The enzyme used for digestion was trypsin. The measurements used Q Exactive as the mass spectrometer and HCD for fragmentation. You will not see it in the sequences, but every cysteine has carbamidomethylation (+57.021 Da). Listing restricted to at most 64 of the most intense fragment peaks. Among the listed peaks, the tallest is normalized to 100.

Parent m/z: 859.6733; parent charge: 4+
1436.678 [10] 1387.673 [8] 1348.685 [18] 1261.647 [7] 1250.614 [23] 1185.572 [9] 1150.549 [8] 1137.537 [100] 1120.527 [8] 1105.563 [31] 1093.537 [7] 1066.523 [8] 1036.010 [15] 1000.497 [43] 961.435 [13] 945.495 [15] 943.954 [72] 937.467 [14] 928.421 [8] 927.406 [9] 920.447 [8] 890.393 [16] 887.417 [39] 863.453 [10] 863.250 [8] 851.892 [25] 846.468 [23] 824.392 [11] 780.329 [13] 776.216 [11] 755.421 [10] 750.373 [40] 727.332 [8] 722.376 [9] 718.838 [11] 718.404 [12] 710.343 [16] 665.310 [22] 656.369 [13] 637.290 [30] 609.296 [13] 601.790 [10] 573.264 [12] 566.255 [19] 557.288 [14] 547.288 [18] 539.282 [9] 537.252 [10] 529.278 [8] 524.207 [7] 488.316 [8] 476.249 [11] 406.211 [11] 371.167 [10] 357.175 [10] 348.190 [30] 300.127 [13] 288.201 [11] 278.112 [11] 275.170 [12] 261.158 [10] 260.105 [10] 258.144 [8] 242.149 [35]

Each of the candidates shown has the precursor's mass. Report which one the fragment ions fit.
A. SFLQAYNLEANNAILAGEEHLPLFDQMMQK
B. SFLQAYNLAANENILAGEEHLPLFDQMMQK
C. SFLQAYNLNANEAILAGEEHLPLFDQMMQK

A fits best. Totals of matched b and y ions: 24 for A, 21 for B and 22 for C.

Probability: 0.99
Identified fragments:
  242.15 int LQ
  258.14 y2-NH3
  260.11 int QM
  261.16 int FL
  275.17 y2
  278.11 int YN
  300.13 int ANN
  348.19 b3
  357.18 int NLE
  371.17 int ANNA
  406.21 y3
  476.25 b4
  529.28 b5-H2O
  537.25 y4
  547.29 b5
  665.31 y5
  710.34 b6
  780.33 y6
  824.39 b7
  851.89 y14^2
  887.42 y15^2
  920.45 b8-NH3
  927.41 y7
  937.47 b8
  943.95 y16^2
  1000.50 y17^2
  1036.01 y18^2
  1066.52 b9
  1093.54 b20^2
  1120.53 b10-NH3
  1137.54 b10
  1185.57 y21^2
  1250.61 y10
  1387.67 y11
  1436.68 b13